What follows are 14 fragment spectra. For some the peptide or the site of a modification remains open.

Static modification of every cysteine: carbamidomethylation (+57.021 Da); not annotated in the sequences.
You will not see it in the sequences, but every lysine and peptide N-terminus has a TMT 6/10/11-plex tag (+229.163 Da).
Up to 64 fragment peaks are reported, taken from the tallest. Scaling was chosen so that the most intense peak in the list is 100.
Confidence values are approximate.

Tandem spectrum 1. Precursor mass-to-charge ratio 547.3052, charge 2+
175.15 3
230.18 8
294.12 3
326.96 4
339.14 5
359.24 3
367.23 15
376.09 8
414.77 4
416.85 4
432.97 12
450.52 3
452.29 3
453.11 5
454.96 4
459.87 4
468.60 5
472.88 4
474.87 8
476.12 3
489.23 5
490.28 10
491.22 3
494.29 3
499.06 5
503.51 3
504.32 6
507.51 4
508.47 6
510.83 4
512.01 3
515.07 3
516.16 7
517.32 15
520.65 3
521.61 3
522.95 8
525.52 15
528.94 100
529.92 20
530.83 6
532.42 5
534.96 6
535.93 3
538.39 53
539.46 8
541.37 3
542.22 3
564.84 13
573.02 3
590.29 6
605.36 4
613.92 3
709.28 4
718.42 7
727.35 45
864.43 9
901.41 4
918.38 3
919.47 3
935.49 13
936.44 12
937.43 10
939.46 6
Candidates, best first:
1. HHTIGGSR (0.99)
Interpreted peaks:
- y1, 175.15
- a1, 339.14
- b1, 367.23
- y4, 376.09
- y5, 489.23
- b2, 504.32
- parent-H2O^2+, 538.39
- y6, 590.29
- b3, 605.36
- y7-H2O, 709.28
- b4, 718.42
- y7, 727.35
- b7-H2O, 901.41
- b7, 919.47

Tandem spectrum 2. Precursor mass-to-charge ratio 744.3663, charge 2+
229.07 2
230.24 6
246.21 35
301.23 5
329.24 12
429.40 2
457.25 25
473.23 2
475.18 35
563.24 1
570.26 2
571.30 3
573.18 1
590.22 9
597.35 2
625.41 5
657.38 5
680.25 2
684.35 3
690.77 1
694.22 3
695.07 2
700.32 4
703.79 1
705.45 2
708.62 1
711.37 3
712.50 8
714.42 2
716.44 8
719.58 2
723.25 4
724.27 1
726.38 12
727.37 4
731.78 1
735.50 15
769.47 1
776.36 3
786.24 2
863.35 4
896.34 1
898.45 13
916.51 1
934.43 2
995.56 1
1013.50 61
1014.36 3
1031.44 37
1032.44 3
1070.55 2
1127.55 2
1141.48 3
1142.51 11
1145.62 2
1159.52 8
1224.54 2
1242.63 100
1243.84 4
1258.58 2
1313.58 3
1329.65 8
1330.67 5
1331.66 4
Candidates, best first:
1. VQPASGEN[+0.9840]GGDAR (0.99)
Interpreted peaks:
- y2, 246.21
- a1, 301.23
- b1, 329.24
- a2, 429.40
- b2, 457.25
- y5, 475.18
- y12-H2O^2+, 571.30
- y6, 590.22
- b4, 625.41
- a5, 684.35
- b5, 712.50
- parent-H2O^2+, 735.50
- b6, 769.47
- y8, 776.36
- y9, 863.35
- b7, 898.45
- b8, 1013.50
- y11, 1031.44
- y11 isotope, 1032.44
- b9, 1070.55
- b10, 1127.55
- y12-H2O, 1141.48
- y12-NH3, 1142.51
- y12, 1159.52
- b11-H2O, 1224.54
- b11, 1242.63
- b12, 1313.58

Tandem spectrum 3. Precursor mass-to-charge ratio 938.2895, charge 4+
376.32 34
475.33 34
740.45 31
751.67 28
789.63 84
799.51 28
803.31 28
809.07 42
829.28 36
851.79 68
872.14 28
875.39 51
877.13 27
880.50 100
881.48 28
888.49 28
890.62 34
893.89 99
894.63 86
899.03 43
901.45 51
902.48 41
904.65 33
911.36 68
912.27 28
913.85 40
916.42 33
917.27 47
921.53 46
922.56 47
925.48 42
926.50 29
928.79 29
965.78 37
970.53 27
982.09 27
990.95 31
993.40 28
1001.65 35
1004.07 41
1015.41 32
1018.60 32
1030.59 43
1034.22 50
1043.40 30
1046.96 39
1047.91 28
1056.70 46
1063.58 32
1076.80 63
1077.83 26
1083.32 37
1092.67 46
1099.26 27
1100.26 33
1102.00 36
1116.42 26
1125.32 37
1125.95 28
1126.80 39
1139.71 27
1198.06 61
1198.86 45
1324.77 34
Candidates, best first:
1. FGTKFGLDLKLEDTLWAGLTDQHVK isolated at M+1 (0.99)
Interpreted peaks:
- y1, 376.32
- y2, 475.33
- y4, 740.45
- b15^3+, 789.63
- y12^2+, 799.51
- b16^3+, 851.79
- y14^2+, 921.53
- b20^3+, 965.78
- b21^3+, 1004.07
- b13^2+, 1076.80
- y24^3+ or b24^3+, 1125.32
- y8, 1126.80
- b8, 1324.77

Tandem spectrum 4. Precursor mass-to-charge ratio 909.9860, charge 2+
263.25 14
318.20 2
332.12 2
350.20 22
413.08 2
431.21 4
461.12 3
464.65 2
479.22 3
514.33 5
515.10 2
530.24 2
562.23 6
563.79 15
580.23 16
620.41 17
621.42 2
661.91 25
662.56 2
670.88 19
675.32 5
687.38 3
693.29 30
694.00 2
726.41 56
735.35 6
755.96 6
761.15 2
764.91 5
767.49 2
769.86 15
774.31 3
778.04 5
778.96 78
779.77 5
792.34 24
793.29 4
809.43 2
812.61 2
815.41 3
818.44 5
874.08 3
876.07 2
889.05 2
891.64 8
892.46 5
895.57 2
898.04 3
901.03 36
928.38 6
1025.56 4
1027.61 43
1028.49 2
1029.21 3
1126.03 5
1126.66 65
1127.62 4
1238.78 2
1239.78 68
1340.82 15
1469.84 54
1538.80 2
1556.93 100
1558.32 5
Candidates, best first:
1. GLDGDQLVVLTESPF (0.99)
Interpreted peaks:
- y2, 263.25
- y3, 350.20
- y4-H2O, 461.12
- y4, 479.22
- y5-H2O, 562.23
- y5, 580.23
- y6-H2O, 675.32
- b5, 687.38
- y6, 693.29
- y7-H2O, 774.31
- y7, 792.34
- y7 isotope, 793.29
- b6, 815.41
- y8, 891.64
- y8 isotope, 892.46
- parent-H2O^2+, 901.03
- b7, 928.38
- b8, 1027.61
- b8 isotope, 1028.49
- b9, 1126.66
- b9 isotope, 1127.62
- b10, 1239.78
- b11, 1340.82
- b12, 1469.84
- b13-H2O, 1538.80
- b13, 1556.93

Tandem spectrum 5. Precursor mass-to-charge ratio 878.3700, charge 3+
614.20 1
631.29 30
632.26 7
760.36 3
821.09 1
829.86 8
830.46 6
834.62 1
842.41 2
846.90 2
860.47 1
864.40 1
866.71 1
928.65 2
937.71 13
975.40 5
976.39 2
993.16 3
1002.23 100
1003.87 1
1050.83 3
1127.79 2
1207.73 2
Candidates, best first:
1. SDTAAGGECAGHDSLSQEPPGCSN (0.90)
Interpreted peaks:
- y6, 631.29
- y6 isotope, 632.26
- y7, 760.36
- b15^2+, 829.86
- b17-H2O^2+, 928.65
- b17^2+, 937.71
- y9, 975.40
- y9 isotope, 976.39
- b18-H2O^2+, 993.16
- b18^2+, 1002.23
- b21^2+, 1127.79
- b22^2+, 1207.73

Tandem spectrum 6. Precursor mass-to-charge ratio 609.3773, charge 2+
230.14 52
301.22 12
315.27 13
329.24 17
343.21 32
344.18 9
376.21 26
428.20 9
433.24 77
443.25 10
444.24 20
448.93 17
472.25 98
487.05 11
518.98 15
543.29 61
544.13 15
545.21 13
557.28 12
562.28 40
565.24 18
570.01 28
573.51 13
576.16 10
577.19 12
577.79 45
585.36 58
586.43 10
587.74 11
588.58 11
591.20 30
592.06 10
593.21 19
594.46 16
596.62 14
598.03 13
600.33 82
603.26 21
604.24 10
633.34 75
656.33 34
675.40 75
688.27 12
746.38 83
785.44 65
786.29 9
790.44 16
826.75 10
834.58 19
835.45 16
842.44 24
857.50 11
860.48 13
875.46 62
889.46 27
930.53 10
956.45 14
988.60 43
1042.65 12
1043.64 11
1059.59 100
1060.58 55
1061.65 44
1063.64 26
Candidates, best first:
1. LEIAEGK (0.99)
Interpreted peaks:
- a1, 315.27
- b1, 343.21
- y1, 376.21
- y2, 433.24
- a2, 444.24
- b2, 472.25
- a3, 557.28
- y3, 562.28
- b3, 585.36
- b3 isotope, 586.43
- parent-H2O^2+, 600.33
- y4, 633.34
- b4, 656.33
- y5, 746.38
- b5, 785.44
- b5 isotope, 786.29
- b6, 842.44
- y6, 875.46

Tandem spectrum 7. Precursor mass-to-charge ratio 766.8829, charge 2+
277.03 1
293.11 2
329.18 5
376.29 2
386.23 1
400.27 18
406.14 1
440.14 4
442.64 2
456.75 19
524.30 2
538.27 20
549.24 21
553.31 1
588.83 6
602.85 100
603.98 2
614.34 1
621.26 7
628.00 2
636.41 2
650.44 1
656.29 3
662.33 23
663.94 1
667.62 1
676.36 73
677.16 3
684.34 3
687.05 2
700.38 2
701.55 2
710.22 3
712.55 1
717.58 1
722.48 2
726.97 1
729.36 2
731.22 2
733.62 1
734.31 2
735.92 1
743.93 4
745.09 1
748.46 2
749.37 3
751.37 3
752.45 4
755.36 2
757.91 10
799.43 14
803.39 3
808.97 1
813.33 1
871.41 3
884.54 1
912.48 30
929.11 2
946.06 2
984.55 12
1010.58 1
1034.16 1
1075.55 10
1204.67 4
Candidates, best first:
1. FGDIHIYEFY (0.99)
Interpreted peaks:
- y2, 329.18
- b5^2+, 400.27
- y3-H2O, 440.14
- b6^2+, 456.75
- b7^2+, 538.27
- b3, 549.24
- b8^2+, 602.85
- y4, 621.26
- b4, 662.33
- b9^2+, 676.36
- parent-H2O^2+, 757.91
- b5, 799.43
- y6, 871.41
- b6, 912.48
- y7, 984.55
- b7, 1075.55
- b8, 1204.67

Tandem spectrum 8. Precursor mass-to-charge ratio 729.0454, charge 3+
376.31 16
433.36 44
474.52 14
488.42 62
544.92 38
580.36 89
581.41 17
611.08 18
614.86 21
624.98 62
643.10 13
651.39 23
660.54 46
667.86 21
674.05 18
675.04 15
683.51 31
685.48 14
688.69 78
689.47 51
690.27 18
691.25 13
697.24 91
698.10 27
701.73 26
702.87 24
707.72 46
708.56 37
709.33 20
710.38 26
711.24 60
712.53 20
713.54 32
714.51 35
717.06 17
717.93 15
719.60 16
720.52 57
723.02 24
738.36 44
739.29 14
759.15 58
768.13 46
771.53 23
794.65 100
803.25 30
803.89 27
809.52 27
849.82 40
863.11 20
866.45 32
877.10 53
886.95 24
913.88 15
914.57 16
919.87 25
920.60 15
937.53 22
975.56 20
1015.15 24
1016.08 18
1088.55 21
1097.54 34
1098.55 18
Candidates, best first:
1. QFS[-18.0106]YTHICAGASAFGK (0.55)
2. QFSYT[-18.0106]HICAGASAFGK (0.25)
3. anything else (0.20)
Localization is not certain.
Interpreted peaks, assuming the first:
- y1, 376.31
- y2, 433.36
- b6^2+, 488.42
- b7^2+, 544.92
- y3, 580.36
- y3 isotope, 581.41
- b8^2+, 624.98
- y4, 651.39
- b9^2+, 660.54
- b10^2+, 688.69
- parent-H2O^3+, 723.02
- y5, 738.36
- y5 isotope, 739.29
- b12^2+, 768.13
- b13^2+, 803.25
- y6, 809.52
- y7, 866.45
- b14^2+, 877.10
- y15^2+, 914.57
- y8, 937.53
- b6, 975.56
- b7, 1088.55
- y9, 1097.54
- y9 isotope, 1098.55

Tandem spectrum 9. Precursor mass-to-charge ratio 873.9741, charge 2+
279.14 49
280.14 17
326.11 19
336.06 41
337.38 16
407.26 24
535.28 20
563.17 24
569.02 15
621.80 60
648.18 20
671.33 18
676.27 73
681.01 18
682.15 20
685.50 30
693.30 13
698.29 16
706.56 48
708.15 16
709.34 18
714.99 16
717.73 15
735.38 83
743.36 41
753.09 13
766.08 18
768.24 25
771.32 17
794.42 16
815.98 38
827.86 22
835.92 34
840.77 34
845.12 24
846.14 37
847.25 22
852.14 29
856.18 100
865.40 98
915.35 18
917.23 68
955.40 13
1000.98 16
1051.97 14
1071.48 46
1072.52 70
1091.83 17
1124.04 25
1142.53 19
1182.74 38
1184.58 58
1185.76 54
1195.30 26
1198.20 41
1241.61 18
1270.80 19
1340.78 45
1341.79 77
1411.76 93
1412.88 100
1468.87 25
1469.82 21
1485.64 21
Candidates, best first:
1. NITDELGVLGVAGPY (0.99)
Interpreted peaks:
- y2, 279.14
- y3, 336.06
- y6, 563.17
- y7, 676.27
- b6, 915.35
- b7-NH3, 955.40
- b8, 1071.48
- b9, 1184.58
- b9 isotope, 1185.76
- b10, 1241.61
- b11, 1340.78
- b12, 1411.76
- b12 isotope, 1412.88
- b13, 1468.87
- b13 isotope, 1469.82

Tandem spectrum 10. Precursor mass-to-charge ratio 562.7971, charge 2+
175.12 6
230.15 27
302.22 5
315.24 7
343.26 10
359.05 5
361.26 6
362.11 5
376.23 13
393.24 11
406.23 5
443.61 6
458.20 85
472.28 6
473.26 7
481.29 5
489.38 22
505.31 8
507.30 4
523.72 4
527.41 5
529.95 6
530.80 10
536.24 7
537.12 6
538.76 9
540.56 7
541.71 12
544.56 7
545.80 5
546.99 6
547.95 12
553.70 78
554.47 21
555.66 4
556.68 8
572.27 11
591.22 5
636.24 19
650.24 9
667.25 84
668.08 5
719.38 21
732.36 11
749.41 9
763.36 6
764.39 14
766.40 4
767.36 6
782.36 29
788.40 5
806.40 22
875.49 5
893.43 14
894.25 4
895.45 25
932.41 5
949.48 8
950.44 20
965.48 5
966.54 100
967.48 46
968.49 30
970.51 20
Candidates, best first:
1. LDNFSSGR (0.99)
Interpreted peaks:
- y1, 175.12
- y3-NH3, 302.22
- a1, 315.24
- b1, 343.26
- y4, 406.23
- b2, 458.20
- y5-NH3, 536.24
- parent-H2O^2+, 553.70
- b3, 572.27
- y6-NH3, 650.24
- y6, 667.25
- y6 isotope, 668.08
- b4, 719.38
- y7-H2O, 764.39
- y7, 782.36
- b5-H2O, 788.40
- b5, 806.40
- b6-H2O, 875.49
- b6, 893.43
- b6 isotope, 894.25
- b7-H2O, 932.41
- b7, 950.44

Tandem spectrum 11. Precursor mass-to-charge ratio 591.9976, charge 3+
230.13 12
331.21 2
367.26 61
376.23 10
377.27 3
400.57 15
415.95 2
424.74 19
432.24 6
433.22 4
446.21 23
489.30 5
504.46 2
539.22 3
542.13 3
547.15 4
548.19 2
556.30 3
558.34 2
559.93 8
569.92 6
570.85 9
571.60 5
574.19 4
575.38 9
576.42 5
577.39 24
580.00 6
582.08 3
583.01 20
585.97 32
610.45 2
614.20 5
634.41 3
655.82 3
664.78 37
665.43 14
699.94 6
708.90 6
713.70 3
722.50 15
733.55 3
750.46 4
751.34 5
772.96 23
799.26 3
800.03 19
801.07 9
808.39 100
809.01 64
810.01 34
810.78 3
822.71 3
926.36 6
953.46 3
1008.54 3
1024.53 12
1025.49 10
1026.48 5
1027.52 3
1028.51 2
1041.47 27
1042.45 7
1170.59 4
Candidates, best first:
1. TDTSYEDKK (0.99)
Interpreted peaks:
- b1, 331.21
- y2^2+, 367.26
- y1, 376.23
- y1 isotope, 377.27
- y3^2+, 424.74
- b2, 446.21
- y4^2+, 489.30
- b3, 547.15
- y5^2+, 570.85
- parent-H2O^3+, 585.97
- b4, 634.41
- y7^2+, 664.78
- b8^2+, 699.94
- y8^2+, 722.50
- y2, 733.55
- b6, 926.36
- b7, 1041.47
- b7 isotope, 1042.45

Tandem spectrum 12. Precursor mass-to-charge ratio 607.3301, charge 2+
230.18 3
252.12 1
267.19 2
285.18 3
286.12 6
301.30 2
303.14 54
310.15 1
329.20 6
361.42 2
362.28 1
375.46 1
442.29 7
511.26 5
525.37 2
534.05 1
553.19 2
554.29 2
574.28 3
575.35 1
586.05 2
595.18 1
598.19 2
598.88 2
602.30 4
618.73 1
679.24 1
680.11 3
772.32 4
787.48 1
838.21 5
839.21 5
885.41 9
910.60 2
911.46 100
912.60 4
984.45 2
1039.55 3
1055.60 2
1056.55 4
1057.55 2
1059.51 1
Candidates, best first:
1. VICPPDQR (0.98)
Interpreted peaks:
- y2-H2O, 285.18
- y2-NH3, 286.12
- a1, 301.30
- y2, 303.14
- b1, 329.20
- b2, 442.29
- a3, 574.28
- b3, 602.30
- y6, 772.32
- y7, 885.41
- b6, 911.46
- b6 isotope, 912.60
- b7, 1039.55

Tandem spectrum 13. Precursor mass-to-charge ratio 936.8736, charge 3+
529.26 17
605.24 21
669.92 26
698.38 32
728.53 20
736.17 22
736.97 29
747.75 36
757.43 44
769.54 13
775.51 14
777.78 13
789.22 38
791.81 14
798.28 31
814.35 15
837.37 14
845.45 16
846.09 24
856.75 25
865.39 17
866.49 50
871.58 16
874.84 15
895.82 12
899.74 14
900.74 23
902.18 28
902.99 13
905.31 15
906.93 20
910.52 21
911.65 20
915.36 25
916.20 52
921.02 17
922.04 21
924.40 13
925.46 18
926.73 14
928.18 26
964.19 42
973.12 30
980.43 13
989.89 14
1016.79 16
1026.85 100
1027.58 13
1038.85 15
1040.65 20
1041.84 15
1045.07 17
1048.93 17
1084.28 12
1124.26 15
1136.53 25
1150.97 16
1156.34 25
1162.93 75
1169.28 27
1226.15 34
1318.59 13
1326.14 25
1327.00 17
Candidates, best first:
1. ELGIDGLIVTNTTVSRPVGLQGALR (0.65)
2. anything else (0.35)
Interpreted peaks:
- b3, 529.26
- b5, 757.43
- b6, 814.35
- y9, 910.52
- y20^2+, 1026.85
- b8, 1040.65
- b8 isotope, 1041.84
- y21^2+, 1084.28
- y23^2+, 1169.28
- y24^2+ or b22^2+, 1226.15

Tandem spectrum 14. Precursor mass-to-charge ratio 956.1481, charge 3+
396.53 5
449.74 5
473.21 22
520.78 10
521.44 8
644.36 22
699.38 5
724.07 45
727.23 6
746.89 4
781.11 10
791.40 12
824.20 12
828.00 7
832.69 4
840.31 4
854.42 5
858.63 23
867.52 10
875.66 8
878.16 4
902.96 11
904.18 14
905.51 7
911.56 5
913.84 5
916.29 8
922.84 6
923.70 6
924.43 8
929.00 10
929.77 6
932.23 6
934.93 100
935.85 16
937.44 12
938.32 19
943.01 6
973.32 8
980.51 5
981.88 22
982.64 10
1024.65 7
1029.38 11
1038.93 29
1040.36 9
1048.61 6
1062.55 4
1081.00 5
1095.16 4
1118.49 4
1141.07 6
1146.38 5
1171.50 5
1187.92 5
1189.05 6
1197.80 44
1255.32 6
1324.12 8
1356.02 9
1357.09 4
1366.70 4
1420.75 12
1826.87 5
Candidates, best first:
1. TQRYFDSFGDLSSASAIM[+15.9949]GNPK (0.90)
Interpreted peaks:
- y2, 473.21
- b6^2+, 520.78
- y4, 644.36
- b10^2+, 724.07
- y5, 791.40
- b12^2+, 824.20
- b13-H2O^2+, 858.63
- b13^2+, 867.52
- b14^2+, 902.96
- y16^2+, 913.84
- b15-H2O^2+, 937.44
- b16-H2O^2+ or b16-NH3^2+, 973.32
- b16^2+, 981.88
- b17-H2O^2+, 1029.38
- b17^2+, 1038.93
- b6, 1040.36
- y8, 1062.55
- b20^2+, 1197.80
- y12, 1420.75
- y16, 1826.87

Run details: The analysed material came from Rattus norvegicus. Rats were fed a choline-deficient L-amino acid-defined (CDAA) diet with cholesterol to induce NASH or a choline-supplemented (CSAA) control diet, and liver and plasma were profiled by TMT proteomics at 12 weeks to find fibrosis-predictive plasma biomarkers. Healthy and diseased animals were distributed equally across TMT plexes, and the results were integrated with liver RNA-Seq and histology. Experimental condition: strain: Han Wistar (RjHan:WI); time: 12 weeks on diet; diet: CDAA and CSAA animals mixed in one TMT plex. Protease: trypsin. Spectra were acquired by CID fragmentation; the instrument was Orbitrap Fusion Lumos. Fragment m/z values are accurate only to about 0.5.